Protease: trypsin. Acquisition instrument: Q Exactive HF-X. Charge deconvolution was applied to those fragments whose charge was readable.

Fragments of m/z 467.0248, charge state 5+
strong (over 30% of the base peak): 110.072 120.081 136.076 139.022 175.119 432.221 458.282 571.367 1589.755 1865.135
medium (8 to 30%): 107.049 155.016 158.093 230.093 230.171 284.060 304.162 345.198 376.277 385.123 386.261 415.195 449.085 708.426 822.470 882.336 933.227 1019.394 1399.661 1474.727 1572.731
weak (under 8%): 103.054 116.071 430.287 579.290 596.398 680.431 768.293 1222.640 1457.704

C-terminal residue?
R (arginine).

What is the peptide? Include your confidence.
[TMT6plex]-DLLHNEDRHDDYFQER
ID confidence: 0.99

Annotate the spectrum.
175.12 y1; 304.16 y2; 432.22 y3; 579.29 y4; 345.20 b1; 458.28 b2; 571.37 b3; 708.43 b4; 822.47 b5; 1222.64 b8; 1474.73 b10; 1589.76 b11; 158.09 y1-NH3; 415.20 y3-NH3; 1457.70 b10-NH3; 1572.73 b11-NH3; 430.29 a2; 680.43 a4; 110.07 H immonium; 120.08 F immonium; 136.08 Y immonium; 230.17 whole tag

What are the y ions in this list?
y1, y2, y3 and y4.

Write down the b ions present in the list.
b1, b2, b3, b4, b5, b8, b10 and b11.